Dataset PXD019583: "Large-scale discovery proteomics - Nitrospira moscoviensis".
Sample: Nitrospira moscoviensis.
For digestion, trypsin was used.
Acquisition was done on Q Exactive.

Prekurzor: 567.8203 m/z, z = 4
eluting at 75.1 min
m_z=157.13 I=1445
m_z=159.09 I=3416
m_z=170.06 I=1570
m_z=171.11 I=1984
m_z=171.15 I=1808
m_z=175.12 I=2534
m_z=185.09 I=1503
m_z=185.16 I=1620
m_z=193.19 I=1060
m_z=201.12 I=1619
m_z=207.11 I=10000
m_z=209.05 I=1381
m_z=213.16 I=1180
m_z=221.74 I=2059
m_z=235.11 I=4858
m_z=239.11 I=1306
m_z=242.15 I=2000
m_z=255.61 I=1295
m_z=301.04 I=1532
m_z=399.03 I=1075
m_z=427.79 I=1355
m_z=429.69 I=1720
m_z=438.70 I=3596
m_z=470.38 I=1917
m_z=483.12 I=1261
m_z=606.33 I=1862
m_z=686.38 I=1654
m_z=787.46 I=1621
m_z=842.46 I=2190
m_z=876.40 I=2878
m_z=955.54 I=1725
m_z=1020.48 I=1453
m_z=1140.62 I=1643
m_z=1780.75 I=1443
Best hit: SFLAGLKPSVQGQLHVFQVGR, probability 90%
Chemical formula: C104H166N30O27
Calculated monoisotopic mass: 2267.2539 Da
Precursor mass error: -0.8 ppm
Share of listed intensity explained: 37%
Cleavages seen: 6 of 20
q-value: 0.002
Protein match: 6-phosphogluconolactonase (NITMOv2_0099, A0A0K2GJN2)
Protein positions: 199-219
Neutral mass: 2267.252 Da
Peak labels:
* 207.11 = a_2
* 235.11 = b_2
* 175.12 = y_1
* 842.46 = y_7
* 242.15 = internal LAG
* 606.33 = y_5
* 955.54 = y_8
* 1140.62 = y_10